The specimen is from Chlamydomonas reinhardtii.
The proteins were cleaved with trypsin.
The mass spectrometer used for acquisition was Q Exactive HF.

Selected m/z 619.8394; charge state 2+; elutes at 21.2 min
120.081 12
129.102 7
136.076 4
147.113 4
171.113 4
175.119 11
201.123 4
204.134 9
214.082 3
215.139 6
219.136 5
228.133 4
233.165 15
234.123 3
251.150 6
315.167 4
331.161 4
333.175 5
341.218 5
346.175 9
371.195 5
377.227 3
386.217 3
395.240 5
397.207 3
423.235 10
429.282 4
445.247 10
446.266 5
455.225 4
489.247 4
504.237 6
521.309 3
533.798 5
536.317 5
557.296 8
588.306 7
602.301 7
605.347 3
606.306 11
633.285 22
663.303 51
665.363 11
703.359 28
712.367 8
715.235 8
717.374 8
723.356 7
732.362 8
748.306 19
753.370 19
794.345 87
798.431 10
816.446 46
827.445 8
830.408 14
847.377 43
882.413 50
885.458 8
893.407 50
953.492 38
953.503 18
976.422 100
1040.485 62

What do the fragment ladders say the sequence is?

Converting the precursor at m/z 619.8394 (2+) to neutral mass gives 1237.664 Da.

y fragments, read from the C-terminus, starting with one water and one proton (19.018):
y1 147.113: +128.095 = K
y2 204.134: +57.021 = G
y3 333.175: +129.041 = E
y4 446.266: +113.091 = L/I
y6 703.359: +257.093 = possibly C(+57.02) + P, or E + Q (order not shown)
y7 816.446: +113.087 = L/I
y8 953.503: +137.057 = H
MH+ minus the last y ion: 285.17 = unidentified residues

b series, reading in from the N-terminus, initial value a proton (1.007):
b? 423.235: +422.228 = unidentified residues
b? 536.317: +113.082 = L/I
b? 665.363: +129.046 = E

Across the two ladders, b 665.363 to the complement of y 446.266: 128.05 = Q

The steps fix [285.17]HLEQLEGK, where a mass stands for residues that they leave open. Each L may be isoleucine.

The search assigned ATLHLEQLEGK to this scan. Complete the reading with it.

The gap of 285.17 is ATL, calculated 285.169.
Whole peptide: calculated 1237.667 Da, measured 1237.664.

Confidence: secure, 99%
Fragment annotation: 129.102 y1-H2O, 147.113 y1, 204.134 y2, 315.167 y3-H2O, 333.175 y3, 395.240 a4, 397.207 b7 2+, 423.235 b4, 445.247 b8-NH3 2+, 446.266 y4, 533.798 y9 2+, 536.317 b5, 557.296 y5-NH3, 665.363 b6, 703.359 y6, 798.431 y7-H2O, 816.446 y7, 953.503 y8
Probable co-eluting peptide: FLEVDEEAER, charge 2, m/z 618.79; its peaks: 175.119 y1, 504.237 y4, 633.285 y5, 748.306 y6, 847.377 y7, 976.422 y8